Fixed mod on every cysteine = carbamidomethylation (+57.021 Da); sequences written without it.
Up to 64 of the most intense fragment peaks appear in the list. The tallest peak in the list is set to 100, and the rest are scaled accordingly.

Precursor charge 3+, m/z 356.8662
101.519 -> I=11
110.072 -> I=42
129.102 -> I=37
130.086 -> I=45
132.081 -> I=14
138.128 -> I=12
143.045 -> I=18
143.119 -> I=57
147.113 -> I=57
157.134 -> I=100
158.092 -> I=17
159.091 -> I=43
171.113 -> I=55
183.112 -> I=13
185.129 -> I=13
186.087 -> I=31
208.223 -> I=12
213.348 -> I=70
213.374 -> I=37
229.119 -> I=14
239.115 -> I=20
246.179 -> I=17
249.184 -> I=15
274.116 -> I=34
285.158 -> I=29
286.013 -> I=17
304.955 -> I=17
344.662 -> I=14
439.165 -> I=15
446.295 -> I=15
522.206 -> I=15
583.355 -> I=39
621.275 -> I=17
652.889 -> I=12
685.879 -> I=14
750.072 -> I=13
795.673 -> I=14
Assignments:
| m/z | ion |
|---|---|
| 110.07 | imm H |
| 129.10 | y1-H2O |
| 130.09 | y1-NH3 |
| 147.11 | y1 |
| 157.13 | a2 |
| 159.09 | imm W |
| 185.13 | b2 |
| 246.18 | y2 |
| 446.30 | y4 |
| 583.36 | y5 |
First choice: ALDWHTVVK
Chance of being right: 0.99
Modified residues: none | Theoretical neutral mass: 1067.5764 Da | Precursor mass error: +0.4 ppm | Bonds covered: 5 of 8 | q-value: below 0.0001 | Protein match: Fumarate hydratase class II (fumC, P9WN93) | Taxon: Mycobacterium tuberculosis

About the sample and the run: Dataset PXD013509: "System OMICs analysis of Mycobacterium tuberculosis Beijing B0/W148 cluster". organism=Mycobacterium tuberculosis. Conditions of this sample: material: cells; medium: Middlebrook 7H9 with OADC; extract: whole-cell lysate, in-gel trypsin digest. The peptides result from digestion with trypsin. Instrument | Q Exactive.